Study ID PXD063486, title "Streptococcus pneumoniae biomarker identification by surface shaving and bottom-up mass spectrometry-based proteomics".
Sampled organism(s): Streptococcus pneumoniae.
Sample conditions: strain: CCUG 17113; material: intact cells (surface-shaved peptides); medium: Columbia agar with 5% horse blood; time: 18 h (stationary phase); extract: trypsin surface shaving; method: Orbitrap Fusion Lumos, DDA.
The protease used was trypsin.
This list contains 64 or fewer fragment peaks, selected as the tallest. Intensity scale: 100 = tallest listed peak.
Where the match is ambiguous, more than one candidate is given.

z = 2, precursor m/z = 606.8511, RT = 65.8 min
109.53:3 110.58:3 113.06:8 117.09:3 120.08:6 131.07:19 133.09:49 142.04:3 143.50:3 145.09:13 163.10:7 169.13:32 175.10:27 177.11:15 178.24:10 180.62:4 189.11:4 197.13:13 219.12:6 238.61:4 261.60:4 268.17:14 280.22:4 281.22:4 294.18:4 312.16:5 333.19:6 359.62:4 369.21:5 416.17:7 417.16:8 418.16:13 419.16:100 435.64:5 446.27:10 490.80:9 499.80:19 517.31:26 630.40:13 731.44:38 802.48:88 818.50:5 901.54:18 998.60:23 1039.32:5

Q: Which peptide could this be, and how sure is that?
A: VDPVATLALASR, 0.99

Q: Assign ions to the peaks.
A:
268.17,int. PVA
312.16,b3
333.19,y3
369.21,int. PVAT
446.27,y4
490.80,y10-H2O 2+
499.80,y10 2+
517.31,y5
630.40,y6
731.44,y7
802.48,y8
901.54,y9
998.60,y10

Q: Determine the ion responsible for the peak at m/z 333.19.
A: m/z 333.19, ion y3, the last 3 residues (ASR), charge 1+.

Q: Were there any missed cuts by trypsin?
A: No site was missed.

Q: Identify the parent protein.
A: Zinc metalloprotease ZmpB (zmpB, Q9L7Q2), residues 123 to 134.

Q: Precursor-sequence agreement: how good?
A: Calc. m/z 606.8510, error +0.2 ppm.